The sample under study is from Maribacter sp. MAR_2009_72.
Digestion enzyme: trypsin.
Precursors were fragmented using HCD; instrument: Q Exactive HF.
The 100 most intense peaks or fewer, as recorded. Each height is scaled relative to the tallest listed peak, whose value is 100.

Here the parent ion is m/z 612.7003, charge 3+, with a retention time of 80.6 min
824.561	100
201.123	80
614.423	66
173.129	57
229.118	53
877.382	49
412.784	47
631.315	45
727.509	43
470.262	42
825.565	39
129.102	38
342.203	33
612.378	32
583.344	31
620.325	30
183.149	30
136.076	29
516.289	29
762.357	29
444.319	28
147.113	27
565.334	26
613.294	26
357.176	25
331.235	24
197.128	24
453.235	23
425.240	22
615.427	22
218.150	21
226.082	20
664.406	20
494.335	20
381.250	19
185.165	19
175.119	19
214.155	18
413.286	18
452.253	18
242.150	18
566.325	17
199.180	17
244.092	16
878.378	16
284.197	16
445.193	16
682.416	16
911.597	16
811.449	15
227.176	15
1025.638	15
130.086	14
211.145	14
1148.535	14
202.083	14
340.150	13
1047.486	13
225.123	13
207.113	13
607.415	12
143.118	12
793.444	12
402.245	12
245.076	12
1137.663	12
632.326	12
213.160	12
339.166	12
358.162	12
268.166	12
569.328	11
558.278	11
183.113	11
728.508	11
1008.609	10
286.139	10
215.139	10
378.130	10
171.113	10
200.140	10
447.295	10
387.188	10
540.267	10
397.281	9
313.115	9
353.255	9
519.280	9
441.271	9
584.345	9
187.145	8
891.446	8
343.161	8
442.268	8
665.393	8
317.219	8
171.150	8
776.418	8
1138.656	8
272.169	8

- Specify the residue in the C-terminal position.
  Lysine, written K.

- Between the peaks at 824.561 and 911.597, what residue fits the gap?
  The spacing of 87.036 matches serine (S), whose residue mass is 87.032.

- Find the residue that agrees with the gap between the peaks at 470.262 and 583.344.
  The spacing comes out at 113.082. That corresponds to leucine or isoleucine (L/I), residue mass 113.084.

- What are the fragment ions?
  129.10 y1-H2O | 130.09 y1-NH3 | 143.12 int LG-CO | 147.11 y1 | 171.11 int LG | 183.15 int PL-CO | 185.17 int IV-CO | 199.18 int II-CO | 200.14 y2-H2O | 201.12 y2-NH3 | 202.08 int NS | 211.15 int PL | 213.16 int IV | 214.16 a2 | 218.15 y2 | 225.12 b2-NH3 | 226.08 int EN-H2O | 227.18 int II | 229.12 int LD | 242.15 b2 | 244.09 int EN | 268.17 int PLG | 284.20 int LGI | 331.24 y3 | 339.17 b3-H2O | 340.15 b3-NH3 | 342.20 int LDI | 343.16 int VEN | 357.18 b3 | 381.25 int PLGI | 397.28 int LGII | 412.78 y8^2+ | 413.29 y8^2+ isotope | 441.27 int DIIV | 442.27 a4 | 444.32 y4 | 447.30 y9-H2O^2+ | 452.25 b4-H2O | 453.24 b4-NH3 | 470.26 b4 | 494.34 int PLGII | 565.33 b5-H2O | 566.33 b5-NH3 | 569.33 y11-NH3^2+ | 583.34 b5 | 584.35 b5 isotope | 607.42 int PLGIIL | 614.42 y6 | 615.43 y6 isotope | 664.41 b6-H2O | 665.39 b6-NH3 | 682.42 b6 | 727.51 y7 | 728.51 y7 isotope | 793.44 b7-H2O | 811.45 b7 | 824.56 y8 | 825.57 y8 isotope | 911.60 y9 | 1008.61 y10-NH3 | 1025.64 y10 | 1137.66 y11-NH3

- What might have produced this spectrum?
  {"QLDIIVENSPLGIILAK": "very strong, 99%"}

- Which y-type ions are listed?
  y1, y2, y3, y4, y6, y7, y8, y9 and y10.